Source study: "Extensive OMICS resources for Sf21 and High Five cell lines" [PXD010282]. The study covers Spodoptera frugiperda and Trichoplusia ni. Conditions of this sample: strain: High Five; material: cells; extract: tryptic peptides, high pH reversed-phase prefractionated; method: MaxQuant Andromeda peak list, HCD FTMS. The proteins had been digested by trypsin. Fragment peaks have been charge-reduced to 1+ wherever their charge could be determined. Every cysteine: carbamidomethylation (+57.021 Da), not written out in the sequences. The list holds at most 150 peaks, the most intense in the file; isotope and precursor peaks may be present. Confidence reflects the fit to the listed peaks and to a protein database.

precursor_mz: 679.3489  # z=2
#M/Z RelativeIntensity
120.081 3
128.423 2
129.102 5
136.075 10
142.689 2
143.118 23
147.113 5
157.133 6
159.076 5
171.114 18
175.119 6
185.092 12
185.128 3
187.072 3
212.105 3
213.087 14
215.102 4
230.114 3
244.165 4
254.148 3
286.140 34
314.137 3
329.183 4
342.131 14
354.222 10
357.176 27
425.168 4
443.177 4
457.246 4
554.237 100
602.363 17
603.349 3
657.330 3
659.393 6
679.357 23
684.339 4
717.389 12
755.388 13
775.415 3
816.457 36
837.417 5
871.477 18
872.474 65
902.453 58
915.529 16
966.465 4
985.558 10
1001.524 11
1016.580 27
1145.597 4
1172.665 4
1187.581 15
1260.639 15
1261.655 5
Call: PDETVVDNSILR
P(correct): 0.99
Modified residues: none
Theoretical neutral mass: 1356.6885 Da
Error: -3.9 ppm
Explained intensity: 29%
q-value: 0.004
Measured neutral mass: 1356.683 Da
Specificity: one end was not made by the enzyme
Stretches of unproven order: N8-L11
Explained peaks: 175.119 = y1, 185.092 = a2, 213.087 = b2, 314.137 = a3, 342.131 = b3, 425.168 = b4-H2O, 443.177 = b4, 602.363 = y5, 679.357 = p^2, 717.389 = y6, 816.457 = y7, 915.529 = y8, 1016.580 = y9, 1260.639 = y11